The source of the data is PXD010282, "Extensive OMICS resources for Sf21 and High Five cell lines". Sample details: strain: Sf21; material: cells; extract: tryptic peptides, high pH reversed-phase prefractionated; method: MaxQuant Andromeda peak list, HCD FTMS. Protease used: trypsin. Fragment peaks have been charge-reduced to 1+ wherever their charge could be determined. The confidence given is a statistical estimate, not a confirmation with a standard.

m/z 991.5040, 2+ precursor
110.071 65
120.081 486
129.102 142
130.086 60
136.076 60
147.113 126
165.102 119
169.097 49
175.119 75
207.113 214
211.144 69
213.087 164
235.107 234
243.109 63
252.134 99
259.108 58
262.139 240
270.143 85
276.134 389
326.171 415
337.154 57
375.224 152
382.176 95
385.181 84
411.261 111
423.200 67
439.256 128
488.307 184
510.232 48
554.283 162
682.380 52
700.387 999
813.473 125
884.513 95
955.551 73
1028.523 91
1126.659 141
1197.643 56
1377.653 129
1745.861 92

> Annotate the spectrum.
{"147.113": "y(1)", "262.139": "y(2)", "375.224": "y(3)", "488.307": "y(4)", "700.387": "y(6)", "813.473": "y(7)", "884.513": "y(8)", "955.551": "y(9)", "1197.643": "y(11)", "235.107": "b(2)", "382.176": "b(3)", "510.232": "b(4)", "129.102": "y(1)-H2O", "130.086": "y(1)-NH3", "682.380": "y(6)-H2O", "207.113": "a(2)", "211.144": "internal IP", "213.087": "internal PD", "243.109": "internal QN", "276.134": "internal FQ", "326.171": "internal IPD", "385.181": "internal NQAA", "423.200": "internal FFQ", "439.256": "internal IPDL", "554.283": "internal PDLID", "120.081": "immonium F"}

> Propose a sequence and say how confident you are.
- SFFQFQNQAAIPDLIDK (confident)

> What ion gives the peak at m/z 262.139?
The identity of the m/z 262.139 peak is y(2): the last 2 residues (DK), charge 1+.

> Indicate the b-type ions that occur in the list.
b2, b3 and b4.

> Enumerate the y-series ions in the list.
y1, y2, y3, y4, y6, y7, y8, y9 and y11.